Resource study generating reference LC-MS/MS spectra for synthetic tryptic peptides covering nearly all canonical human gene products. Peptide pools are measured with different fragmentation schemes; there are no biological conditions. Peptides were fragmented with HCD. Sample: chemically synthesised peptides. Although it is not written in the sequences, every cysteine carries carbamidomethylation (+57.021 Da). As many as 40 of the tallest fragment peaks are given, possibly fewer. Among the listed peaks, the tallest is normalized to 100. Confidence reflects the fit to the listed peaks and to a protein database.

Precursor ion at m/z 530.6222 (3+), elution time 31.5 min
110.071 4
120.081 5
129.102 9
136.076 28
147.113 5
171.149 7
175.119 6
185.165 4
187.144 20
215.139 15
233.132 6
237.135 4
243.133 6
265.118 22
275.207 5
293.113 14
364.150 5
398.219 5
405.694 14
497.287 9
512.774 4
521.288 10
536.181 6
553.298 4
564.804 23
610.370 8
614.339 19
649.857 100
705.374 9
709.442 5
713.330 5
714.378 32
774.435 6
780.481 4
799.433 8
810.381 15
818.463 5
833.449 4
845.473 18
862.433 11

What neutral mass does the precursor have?
A neutral mass of 1588.845 Da follows from (m/z − 1.00728) × 3.

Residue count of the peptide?
13 amino acid residues.

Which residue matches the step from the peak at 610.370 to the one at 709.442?
The interval measures 99.072 and matches valine (V), residue mass 99.068.

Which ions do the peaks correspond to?
147.113: y1 +K
275.207: y2 +K
553.298: y4 +YD
713.330: y5 +C
810.381: y6 +P
405.694: y6++
398.219: b3 +IFH
497.287: b4 +V
610.370: b5 +I
709.442: b6 +V
780.481: b7 +A
129.102: y1-H2O
536.181: PCYD internal
110.071: immonium H
120.081: immonium F
136.076: immonium Y

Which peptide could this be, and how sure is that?
IFHVIVAPCYDKK, very strong

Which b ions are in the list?
b3, b4, b5, b6 and b7.

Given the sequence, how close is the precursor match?
m/z (calc) = 530.6218; error = +0.8 ppm.